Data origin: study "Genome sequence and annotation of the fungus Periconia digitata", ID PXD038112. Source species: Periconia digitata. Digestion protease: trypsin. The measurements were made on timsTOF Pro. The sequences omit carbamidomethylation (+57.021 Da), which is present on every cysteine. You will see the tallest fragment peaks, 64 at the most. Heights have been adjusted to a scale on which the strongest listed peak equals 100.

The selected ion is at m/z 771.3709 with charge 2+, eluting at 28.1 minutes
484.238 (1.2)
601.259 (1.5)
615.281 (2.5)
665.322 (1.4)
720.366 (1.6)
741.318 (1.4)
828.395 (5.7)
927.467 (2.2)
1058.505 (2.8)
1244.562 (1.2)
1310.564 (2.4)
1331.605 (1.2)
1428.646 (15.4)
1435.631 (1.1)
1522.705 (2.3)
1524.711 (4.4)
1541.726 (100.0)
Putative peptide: LPSGEMVYNGTAFR, probability 90%
PTMs: none
Calculated monoisotopic mass: 1540.7344 Da
Share of listed intensity explained: 90%
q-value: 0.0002
Source protein: NAD-specific glutamate dehydrogenase (PDIGIT_LOCUS8272, A0A9W4XKQ0)
Location: 801-814
Taxon: Periconia digitata
Precursor neutral mass: 1540.727 Da
Peak labels:
484.238 (1.2) b5
601.259 (1.5) PSGEMV internal
615.281 (2.5) b6
665.322 (1.4) none
720.366 (1.6) none
741.318 (1.4) none
828.395 (5.7) y7
927.467 (2.2) y8
1058.505 (2.8) y9
1244.562 (1.2) y11
1310.564 (2.4) none
1331.605 (1.2) y12
1428.646 (15.4) y13
1435.631 (1.1) none
1522.705 (2.3) none
1524.711 (4.4) none
1541.726 (100.0) parent